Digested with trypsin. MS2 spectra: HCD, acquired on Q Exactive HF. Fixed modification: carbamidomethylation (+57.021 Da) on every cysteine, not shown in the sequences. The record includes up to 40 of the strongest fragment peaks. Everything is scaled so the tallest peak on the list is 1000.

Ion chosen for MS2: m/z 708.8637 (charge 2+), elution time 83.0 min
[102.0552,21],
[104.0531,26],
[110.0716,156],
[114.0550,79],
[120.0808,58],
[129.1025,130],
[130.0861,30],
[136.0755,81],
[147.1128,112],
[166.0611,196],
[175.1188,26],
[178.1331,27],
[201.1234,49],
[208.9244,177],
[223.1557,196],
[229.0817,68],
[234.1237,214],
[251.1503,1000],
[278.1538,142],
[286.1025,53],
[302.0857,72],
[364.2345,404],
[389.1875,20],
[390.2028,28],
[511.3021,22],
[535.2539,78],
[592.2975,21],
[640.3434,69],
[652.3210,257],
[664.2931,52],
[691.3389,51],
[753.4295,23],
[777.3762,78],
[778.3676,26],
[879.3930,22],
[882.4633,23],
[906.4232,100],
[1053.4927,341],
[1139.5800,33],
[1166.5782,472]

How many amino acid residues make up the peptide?
Residues: 11.

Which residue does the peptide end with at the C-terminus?
K = lysine.

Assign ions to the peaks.
y1 at 147.1128, y2 at 278.1538, y4 at 535.2539, y5 at 664.2931, y6 at 777.3762, y7 at 906.4232, y8 at 1053.4927, y9 at 1166.5782, y10^2 at 652.3210, b2 at 251.1503, b3 at 364.2345, b4 at 511.3021, b5 at 640.3434, b6 at 753.4295, b7 at 882.4633, b9 at 1139.5800, y1-H2O at 129.1025, y1-NH3 at 130.0861, y3-H2O at 389.1875, a2 at 223.1557, internal-LFE at 390.2028, immonium E at 102.0552, immonium M at 104.0531, immonium H at 110.0716, immonium F at 120.0808

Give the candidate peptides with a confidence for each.
LHLFELEQEMK (99%)

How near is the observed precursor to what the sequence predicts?
Computed m/z 708.8632, giving +0.7 ppm error.

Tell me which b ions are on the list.
b2, b3, b4, b5, b6, b7 and b9.

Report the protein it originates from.
Metal-dependent protein hydrolase (MJC20.7, F4K000), residues 278 to 288; the same sequence is also encoded elsewhere (other genes: 5).